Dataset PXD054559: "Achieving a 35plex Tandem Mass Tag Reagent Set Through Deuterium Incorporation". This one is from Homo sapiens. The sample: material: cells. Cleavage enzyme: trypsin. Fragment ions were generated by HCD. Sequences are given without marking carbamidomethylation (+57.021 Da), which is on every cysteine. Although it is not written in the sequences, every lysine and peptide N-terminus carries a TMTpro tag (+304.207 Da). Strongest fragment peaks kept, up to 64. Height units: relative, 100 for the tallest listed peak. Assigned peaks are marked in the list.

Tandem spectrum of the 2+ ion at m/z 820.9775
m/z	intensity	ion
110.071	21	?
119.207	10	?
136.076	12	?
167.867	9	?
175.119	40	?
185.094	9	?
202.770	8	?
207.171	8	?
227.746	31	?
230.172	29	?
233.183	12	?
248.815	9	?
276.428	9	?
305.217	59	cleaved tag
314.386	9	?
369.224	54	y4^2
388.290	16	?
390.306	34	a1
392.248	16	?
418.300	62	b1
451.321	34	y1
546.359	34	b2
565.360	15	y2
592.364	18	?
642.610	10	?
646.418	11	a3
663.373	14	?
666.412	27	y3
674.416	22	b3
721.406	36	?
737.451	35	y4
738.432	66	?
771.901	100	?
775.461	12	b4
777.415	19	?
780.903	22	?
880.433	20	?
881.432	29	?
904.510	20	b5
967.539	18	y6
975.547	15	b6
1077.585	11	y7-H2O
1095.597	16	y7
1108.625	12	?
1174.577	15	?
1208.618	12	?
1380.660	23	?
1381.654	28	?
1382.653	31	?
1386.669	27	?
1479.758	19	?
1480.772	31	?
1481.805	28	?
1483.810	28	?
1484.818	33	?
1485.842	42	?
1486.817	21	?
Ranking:
* IQQTEATNK (confidence 0.99)
Precursor mass error: +0.9 ppm
Cleavages seen: 8 of 8
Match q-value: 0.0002
Species: Homo sapiens
Measured neutral mass: 1639.940 Da